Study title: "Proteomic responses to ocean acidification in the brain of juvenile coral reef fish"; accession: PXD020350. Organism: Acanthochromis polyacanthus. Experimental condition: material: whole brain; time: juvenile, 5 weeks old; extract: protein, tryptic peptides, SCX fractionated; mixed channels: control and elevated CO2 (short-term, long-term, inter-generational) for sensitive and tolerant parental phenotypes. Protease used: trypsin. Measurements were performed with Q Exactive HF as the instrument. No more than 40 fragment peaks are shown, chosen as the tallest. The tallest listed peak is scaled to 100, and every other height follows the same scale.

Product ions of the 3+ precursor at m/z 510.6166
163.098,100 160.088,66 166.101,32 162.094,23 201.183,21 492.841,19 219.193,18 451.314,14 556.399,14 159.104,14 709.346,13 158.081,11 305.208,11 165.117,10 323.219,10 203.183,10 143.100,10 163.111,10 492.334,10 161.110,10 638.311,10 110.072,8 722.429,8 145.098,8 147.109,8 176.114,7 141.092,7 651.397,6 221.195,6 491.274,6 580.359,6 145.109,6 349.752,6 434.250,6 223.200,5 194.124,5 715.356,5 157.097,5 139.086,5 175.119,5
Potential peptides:
* (+304.21)-EGM(+15.99)AVAAEK(+304.21) (confidence 90%)
Modified residues: an iTRAQ 8-plex tag on the N-terminus, oxidation on M3 and an iTRAQ 8-plex tag on K9 | Calculated monoisotopic mass: 1528.8381 Da | Stretches of unproven order: none
Annotated peaks: cleaved tag 305.208; b1 434.250; y1 451.314; b2 491.274; y2 580.359; b3 638.311; y3 651.397; b4 709.346; y4 722.429